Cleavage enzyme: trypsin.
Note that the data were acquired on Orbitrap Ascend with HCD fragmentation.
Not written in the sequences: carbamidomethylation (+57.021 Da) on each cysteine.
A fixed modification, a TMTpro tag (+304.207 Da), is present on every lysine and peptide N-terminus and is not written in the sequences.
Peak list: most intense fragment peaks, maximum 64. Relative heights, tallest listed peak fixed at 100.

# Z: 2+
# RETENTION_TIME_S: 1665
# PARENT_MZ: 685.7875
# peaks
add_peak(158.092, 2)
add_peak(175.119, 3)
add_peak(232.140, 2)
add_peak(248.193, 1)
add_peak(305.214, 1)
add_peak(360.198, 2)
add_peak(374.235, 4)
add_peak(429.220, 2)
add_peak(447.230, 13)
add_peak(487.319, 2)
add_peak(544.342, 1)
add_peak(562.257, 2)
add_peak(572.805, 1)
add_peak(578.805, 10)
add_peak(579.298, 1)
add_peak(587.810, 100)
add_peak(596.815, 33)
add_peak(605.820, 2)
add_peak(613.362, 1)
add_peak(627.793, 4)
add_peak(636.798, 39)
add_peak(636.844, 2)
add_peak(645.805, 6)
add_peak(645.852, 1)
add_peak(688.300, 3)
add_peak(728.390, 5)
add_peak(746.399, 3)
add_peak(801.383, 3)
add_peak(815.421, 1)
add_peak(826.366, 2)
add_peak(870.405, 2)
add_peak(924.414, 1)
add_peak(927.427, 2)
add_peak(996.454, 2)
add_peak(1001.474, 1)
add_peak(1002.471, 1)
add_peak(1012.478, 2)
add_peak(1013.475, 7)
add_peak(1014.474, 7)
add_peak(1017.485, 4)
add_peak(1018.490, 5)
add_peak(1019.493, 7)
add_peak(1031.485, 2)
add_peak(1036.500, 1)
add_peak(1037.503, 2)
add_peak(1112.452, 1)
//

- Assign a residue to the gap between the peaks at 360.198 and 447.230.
  It works out to 87.032, which fits serine (S) (residue mass 87.032).

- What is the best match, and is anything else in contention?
  - S[Phospho]IGS[Phospho]DSQGR: 98%

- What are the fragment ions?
  - 175.119: y1
- 232.140: y2
- 360.198: y3
- 447.230: y4
- 562.257: y5
- 158.092: y1-17
- 429.220: y4-18
- 688.300: y7-98
- 801.383: y8-98
- 487.319: b2-98
- 544.342: b3-98
- 826.366: b5-98
- 636.798: parent-98^2
- 305.214: cleaved tag

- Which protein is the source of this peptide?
  Pericentriolar material 1 protein (PCM1, Q15154), residues 116 to 124.